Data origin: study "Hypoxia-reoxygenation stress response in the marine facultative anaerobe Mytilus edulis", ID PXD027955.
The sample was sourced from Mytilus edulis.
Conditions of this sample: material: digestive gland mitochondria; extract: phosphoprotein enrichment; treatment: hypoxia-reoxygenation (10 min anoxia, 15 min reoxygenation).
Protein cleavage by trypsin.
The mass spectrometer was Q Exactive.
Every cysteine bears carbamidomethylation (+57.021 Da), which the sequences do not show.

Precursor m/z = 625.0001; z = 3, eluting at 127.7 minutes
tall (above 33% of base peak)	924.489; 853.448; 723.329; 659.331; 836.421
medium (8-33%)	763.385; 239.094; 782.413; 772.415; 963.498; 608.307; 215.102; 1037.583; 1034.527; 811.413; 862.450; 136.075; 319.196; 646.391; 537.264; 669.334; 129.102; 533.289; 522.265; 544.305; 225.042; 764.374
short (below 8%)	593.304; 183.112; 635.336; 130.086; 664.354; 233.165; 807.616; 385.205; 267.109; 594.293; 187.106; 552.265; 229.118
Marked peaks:
319.196 → y3
537.264 → y5
608.307 → y6
723.329 → y7
836.421 → y8
669.334 → b6
782.413 → b7
853.448 → b8
924.489 → b9
1037.583 → b10
129.102 → y1-H2O
130.086 → y1-NH3
544.305 → y6-CH4SO
659.331 → y7-CH4SO
772.415 → y8-CH4SO
233.165 → a2
229.118 → internal-ID
267.109 → internal-HE
385.205 → internal-ELAA
What it could be:
1. IFAAHELAAIIDAAM[Oxidation]ATK (confidence 0.99)
Modifications: oxidation on M15
Mass error: -1.6 ppm
From protein: E1.3.3.6 (MEDL_4400, A0A8S3PY99)
Residues: 264-281
Precursor neutral mass: 1871.978 Da
Order not fixed by the main ion series: I1-E6, A14-M15, A16-K18